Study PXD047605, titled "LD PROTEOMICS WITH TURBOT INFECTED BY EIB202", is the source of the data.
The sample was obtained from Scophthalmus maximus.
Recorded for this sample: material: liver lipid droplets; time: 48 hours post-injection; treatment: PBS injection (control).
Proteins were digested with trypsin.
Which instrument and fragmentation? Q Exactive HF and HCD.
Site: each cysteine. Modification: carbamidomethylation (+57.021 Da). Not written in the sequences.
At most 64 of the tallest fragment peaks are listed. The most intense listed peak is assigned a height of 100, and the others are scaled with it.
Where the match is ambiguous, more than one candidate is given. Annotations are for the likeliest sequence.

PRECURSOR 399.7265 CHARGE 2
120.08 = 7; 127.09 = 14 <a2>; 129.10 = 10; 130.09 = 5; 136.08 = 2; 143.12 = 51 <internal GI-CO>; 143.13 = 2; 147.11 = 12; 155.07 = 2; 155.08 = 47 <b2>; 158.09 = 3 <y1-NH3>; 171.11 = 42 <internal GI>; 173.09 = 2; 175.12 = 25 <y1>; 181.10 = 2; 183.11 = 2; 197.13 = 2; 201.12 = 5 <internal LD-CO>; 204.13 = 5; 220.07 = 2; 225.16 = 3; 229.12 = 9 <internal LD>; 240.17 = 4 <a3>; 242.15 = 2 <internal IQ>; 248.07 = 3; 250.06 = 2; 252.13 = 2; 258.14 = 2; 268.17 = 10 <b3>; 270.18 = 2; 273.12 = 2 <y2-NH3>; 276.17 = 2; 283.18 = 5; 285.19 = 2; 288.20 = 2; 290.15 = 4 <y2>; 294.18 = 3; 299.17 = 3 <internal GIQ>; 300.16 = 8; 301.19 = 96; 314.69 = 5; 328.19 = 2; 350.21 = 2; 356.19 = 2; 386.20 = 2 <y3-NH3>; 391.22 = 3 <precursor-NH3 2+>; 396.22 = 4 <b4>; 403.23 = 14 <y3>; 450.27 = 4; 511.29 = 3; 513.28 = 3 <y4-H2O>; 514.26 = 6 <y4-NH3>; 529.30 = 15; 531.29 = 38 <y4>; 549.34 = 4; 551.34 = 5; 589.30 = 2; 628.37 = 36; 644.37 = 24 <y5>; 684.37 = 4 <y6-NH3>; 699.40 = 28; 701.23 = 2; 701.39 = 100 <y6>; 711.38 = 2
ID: PGIQLDR
Posterior probability: 0.99
Modified residues: none | Formula: C34H59N11O11 | Calculated mass: 797.4396 Da | Precursor mass error: -1.4 ppm | Intensity explained: 58% | Backbone bonds with an ion: 6 of 6 | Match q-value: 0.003 | Precursor neutral mass: 797.438 Da